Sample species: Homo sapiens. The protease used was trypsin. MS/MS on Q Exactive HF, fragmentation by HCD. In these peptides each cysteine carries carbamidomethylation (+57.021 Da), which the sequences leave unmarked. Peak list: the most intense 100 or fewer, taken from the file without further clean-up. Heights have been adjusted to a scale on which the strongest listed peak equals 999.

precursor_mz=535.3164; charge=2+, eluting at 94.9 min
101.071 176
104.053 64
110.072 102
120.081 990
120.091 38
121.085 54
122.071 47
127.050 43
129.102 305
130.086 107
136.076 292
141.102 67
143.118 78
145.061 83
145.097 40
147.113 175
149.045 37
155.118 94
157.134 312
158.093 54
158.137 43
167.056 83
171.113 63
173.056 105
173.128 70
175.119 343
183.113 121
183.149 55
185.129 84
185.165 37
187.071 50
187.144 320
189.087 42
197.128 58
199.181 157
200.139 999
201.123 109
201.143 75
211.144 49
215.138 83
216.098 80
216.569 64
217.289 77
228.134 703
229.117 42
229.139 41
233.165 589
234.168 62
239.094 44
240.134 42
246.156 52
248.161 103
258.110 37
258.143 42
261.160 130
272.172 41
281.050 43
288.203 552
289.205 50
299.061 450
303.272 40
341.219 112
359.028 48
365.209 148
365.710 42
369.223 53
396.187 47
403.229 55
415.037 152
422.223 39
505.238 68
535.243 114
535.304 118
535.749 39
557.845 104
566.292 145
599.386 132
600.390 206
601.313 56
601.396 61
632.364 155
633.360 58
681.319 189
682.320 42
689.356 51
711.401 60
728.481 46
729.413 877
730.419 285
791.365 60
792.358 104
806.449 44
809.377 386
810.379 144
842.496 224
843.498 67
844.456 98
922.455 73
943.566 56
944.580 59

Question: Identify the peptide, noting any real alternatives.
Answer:
1. NIIPPLSSTK [confident, 99%]

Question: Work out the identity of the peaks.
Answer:
| m/z | ion |
|---|---|
| 129.102 | y1-H2O |
| 130.086 | y1-NH3 |
| 147.113 | y1 |
| 200.139 | a2 |
| 201.143 | a2 M+1 |
| 228.134 | b2 |
| 229.139 | b2 M+1 |
| 248.161 | y2 |
| 341.219 | b3 |
| 365.209 | y7^2 |
| 365.710 | y7^2 M+1 |
| 422.223 | y4 |
| 632.364 | y6 |
| 711.401 | y7-H2O |
| 729.413 | y7 |
| 730.419 | y7 M+1 |
| 842.496 | y8 |
| 843.498 | y8 M+1 |
Probable second peptide in the scan: FLQDYDIR/2 at m/z 535.27, with y1 175.119, b2 261.160, y2 288.203, y3 403.229, y4 566.292, y5 681.319, y6 809.377